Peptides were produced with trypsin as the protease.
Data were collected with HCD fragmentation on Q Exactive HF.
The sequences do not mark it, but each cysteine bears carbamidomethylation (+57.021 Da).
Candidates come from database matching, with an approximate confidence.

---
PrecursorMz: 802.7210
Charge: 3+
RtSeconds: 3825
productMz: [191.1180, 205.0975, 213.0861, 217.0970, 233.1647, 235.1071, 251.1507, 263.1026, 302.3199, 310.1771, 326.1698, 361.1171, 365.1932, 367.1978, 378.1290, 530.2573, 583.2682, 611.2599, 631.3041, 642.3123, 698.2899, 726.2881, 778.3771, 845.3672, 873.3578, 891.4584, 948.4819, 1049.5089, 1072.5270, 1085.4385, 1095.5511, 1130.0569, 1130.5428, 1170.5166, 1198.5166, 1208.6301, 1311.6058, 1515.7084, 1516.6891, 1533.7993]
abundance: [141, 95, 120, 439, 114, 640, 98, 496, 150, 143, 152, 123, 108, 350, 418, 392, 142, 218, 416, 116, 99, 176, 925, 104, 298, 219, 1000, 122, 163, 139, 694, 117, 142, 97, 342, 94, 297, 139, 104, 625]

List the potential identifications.
FDDMNLHPDLLFGIFTYGYK
Posterior probability: 99%

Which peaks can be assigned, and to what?
- internal FG, 205.0975
- internal PD, 213.0861
- a2, 235.1071
- internal LH, 251.1507
- b2, 263.1026
- y2, 310.1771
- internal PDL, 326.1698
- internal DMN, 361.1171
- internal NLH, 365.1932
- y3, 367.1978
- b3, 378.1290
- y4, 530.2573
- y5, 631.3041
- y6, 778.3771
- a7, 845.3672
- b7, 873.3578
- y7, 891.4584
- y8, 948.4819
- y18²⁺, 1072.5270
- b9, 1085.4385
- y9, 1095.5511
- y19²⁺, 1130.0569
- b19²⁺, 1130.5428
- b10, 1198.5166
- y10, 1208.6301
- b11, 1311.6058
- b13, 1515.7084
- y13, 1533.7993

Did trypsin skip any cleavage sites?
Zero missed sites.

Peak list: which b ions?
b2, b3, b7, b9, b10, b11, b13 and b19.

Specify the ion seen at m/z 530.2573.
You are looking at y4 at m/z 530.2573, which corresponds to the last 4 residues (YGYK), charge 1+.